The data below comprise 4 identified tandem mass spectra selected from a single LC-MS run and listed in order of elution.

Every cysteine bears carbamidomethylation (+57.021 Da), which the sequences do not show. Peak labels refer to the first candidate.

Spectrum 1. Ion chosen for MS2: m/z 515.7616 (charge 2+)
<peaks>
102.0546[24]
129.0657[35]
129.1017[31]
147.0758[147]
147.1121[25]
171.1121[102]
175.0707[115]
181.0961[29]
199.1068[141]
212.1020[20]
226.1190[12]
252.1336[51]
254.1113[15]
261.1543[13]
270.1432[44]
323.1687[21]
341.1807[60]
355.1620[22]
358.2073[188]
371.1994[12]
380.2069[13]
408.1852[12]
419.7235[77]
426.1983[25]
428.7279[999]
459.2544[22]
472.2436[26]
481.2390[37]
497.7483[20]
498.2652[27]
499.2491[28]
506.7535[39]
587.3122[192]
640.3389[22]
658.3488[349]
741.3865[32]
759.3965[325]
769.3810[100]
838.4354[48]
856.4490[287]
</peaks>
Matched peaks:
- y1, 147.1121
- y2, 261.1543
- y3, 358.2073
- y4, 459.2544
- y6, 587.3122
- y7, 658.3488
- y8, 759.3965
- y9, 856.4490
- y9(2+), 428.7279
- y10(2+), 472.2436
- b2, 175.0707
- y1-H2O, 129.1017
- y3-NH3, 341.1807
- y5-H2O, 498.2652
- y5-NH3, 499.2491
- y7-H2O, 640.3389
- y8-H2O, 741.3865
- y8-H2O(2+), 371.1994
- y9-H2O, 838.4354
- y9-H2O(2+), 419.7235
- b3-H2O, 254.1113
- b4-H2O, 355.1620
- b5-H2O, 426.1983
- a2, 147.0758
- parent-H2O(2+), 506.7535
- internal AG, 129.0657
- internal PT-CO, 171.1121
- internal PT-H2O, 181.0961
- internal PT, 199.1068
- internal PN, 212.1020
- internal PTA-H2O, 252.1336
- internal PTA, 270.1432
Rank 1: SSPTAAGTPNK (confidence 99%)
Protein's organism: Homo sapiens

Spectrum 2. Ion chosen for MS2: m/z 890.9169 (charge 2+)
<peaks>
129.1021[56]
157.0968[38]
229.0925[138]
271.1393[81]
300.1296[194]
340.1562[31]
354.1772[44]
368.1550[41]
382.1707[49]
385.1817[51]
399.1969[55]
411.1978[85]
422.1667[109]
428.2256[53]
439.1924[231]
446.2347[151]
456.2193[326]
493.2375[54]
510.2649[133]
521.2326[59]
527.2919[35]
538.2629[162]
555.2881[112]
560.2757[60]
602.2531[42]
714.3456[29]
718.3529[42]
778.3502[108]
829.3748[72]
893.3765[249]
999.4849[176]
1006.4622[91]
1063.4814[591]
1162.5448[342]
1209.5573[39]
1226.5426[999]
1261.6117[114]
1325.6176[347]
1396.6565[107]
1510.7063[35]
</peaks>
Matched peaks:
- y4, 446.2347
- y5, 560.2757
- y7, 778.3502
- y8, 893.3765
- y9, 1006.4622
- y10, 1063.4814
- y11, 1226.5426
- y12, 1325.6176
- y13, 1396.6565
- y14, 1510.7063
- b2, 157.0968
- b3, 271.1393
- b4, 385.1817
- b5, 456.2193
- b6, 555.2881
- b7, 718.3529
- y4-H2O, 428.2256
- y8-CH4SO, 829.3748
- y10-CH4SO, 999.4849
- y11-CH4SO, 1162.5448
- y12-CH4SO, 1261.6117
- b4-NH3, 368.1550
- b5-NH3, 439.1924
- b6-NH3, 538.2629
- a2, 129.1021
- a6, 527.2919
- internal NN, 229.0925
- internal NNA, 300.1296
- internal VNNA, 399.1969
Rank 1: GVNNAVYGIDAM[Oxidation]NPSSR (confidence 99%)
Protein's organism: Homo sapiens

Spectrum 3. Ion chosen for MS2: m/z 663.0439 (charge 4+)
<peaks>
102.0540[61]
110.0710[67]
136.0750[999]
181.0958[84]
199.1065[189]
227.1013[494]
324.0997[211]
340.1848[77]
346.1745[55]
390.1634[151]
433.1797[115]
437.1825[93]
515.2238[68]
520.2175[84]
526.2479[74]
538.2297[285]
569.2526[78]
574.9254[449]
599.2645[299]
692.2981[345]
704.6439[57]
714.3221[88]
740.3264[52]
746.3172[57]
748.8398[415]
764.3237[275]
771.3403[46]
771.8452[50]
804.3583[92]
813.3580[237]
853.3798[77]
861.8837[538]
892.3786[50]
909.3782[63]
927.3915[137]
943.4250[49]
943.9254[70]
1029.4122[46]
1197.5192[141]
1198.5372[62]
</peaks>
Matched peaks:
- y3, 433.1797
- y7, 892.3786
- y8(2+), 515.2238
- y10, 1197.5192
- y10(2+), 599.2645
- y12(2+), 692.2981
- y13(2+), 748.8398
- y14(2+), 813.3580
- y15(2+), 861.8837
- y15(3+), 574.9254
- y16(2+), 943.4250
- y18(3+), 704.6439
- b2, 324.0997
- b3, 437.1825
- b4, 538.2297
- b6, 764.3237
- b7, 927.3915
- y13-NH3(2+), 740.3264
- y14-H2O(2+), 804.3583
- y15-NH3(2+), 853.3798
- b4-H2O, 520.2175
- b6-H2O, 746.3172
- b7-H2O, 909.3782
- internal TP-H2O, 181.0958
- internal TP, 199.1065
- internal PE, 227.1013
- internal PEL, 340.1848
- internal PEY, 390.1634
- internal PELGE, 526.2479
- imm(E), 102.0540
- imm(H), 110.0710
- imm(Y), 136.0750
- y16(2+) 13C, 943.9254
Rank 1: YCLTPEYPELGEPAHNHHAHNY (confidence 99%)
Protein's organism: Homo sapiens

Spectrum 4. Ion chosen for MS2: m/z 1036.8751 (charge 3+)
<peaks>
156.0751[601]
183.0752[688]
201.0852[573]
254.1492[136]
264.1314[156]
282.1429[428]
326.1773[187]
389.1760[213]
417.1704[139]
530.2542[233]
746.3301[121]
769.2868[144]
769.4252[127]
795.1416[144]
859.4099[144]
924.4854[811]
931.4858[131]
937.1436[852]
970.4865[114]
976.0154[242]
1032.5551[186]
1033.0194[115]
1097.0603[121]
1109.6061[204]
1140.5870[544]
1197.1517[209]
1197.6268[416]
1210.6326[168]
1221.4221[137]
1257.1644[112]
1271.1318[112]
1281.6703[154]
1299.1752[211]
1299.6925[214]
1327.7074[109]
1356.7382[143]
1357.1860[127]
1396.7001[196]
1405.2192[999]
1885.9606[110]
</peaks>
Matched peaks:
- y1, 156.0751
- y3, 326.1773
- y8, 924.4854
- y10, 1109.6061
- y11, 1210.6326
- y12, 1281.6703
- y18(2+), 976.0154
- y19(2+), 1032.5551
- y21(2+), 1140.5870
- y24(2+), 1299.1752
- y26(2+), 1405.2192
- y26(3+), 937.1436
- b2, 201.0852
- y26-NH3(2+), 1396.7001
- b2-H2O, 183.0752
- b3-H2O, 282.1429
- internal PQY, 389.1760
- internal PDGF, 417.1704
- internal PDGFL, 530.2542
Rank 1: [Acetyl]-ASVPDGFLSELTQQLAQATGKPPQYIAVH (confidence 90%)
Protein's organism: Homo sapiens

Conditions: The sample analysed here came from Homo sapiens. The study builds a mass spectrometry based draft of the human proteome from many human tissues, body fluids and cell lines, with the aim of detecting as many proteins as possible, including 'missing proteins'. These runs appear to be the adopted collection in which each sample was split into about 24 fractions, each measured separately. MS/MS fragmentation: HCD.